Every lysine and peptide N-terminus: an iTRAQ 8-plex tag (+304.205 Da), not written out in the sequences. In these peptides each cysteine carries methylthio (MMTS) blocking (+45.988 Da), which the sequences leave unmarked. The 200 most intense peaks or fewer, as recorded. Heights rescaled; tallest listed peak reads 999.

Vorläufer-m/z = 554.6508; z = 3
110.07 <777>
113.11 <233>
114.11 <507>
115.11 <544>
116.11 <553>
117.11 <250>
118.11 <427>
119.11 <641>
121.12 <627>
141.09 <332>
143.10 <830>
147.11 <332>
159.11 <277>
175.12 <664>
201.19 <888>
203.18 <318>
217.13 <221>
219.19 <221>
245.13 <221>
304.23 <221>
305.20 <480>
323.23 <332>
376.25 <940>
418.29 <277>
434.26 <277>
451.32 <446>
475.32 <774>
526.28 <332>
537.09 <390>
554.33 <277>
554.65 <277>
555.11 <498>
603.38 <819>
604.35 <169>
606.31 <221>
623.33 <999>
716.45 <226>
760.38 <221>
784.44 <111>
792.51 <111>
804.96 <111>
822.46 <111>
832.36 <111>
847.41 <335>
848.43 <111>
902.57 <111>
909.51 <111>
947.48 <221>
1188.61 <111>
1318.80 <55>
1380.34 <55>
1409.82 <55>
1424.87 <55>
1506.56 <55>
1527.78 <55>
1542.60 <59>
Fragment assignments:
110.07	Imm-H
113.11	reporter
114.11	reporter
115.11	reporter
116.11	reporter
117.11	reporter
118.11	reporter
119.11	reporter
121.12	reporter
175.12	y1
217.13	PF-28 internal
245.13	PF internal
376.25	b1
475.32	b2
526.28	y4
554.65	p^3
603.38	b3
606.31	y5-17
623.33	y5
716.45	b4
760.38	y6
847.41	y7
902.57	b6
First choice: AVQIVSHPFFGR (0.99)
PTMs: only the fixed ones; Chemical formula: C71[13C]7H120N21[15N]O18; Error: -3.0 ppm; Explained intensity: 58%; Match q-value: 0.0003; From protein: ER degradation-enhancing alpha-mannosidase-like protein 3 (EDEM3, Q9BZQ6); Taxon: Homo sapiens; Neutral mass: 1660.931 Da

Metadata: Sampled organism(s): Homo sapiens. Recorded for this sample: strain: Calu-3; material: cells. The peptides come from proteins digested with trypsin. Note that the instrument was TripleTOF 5600.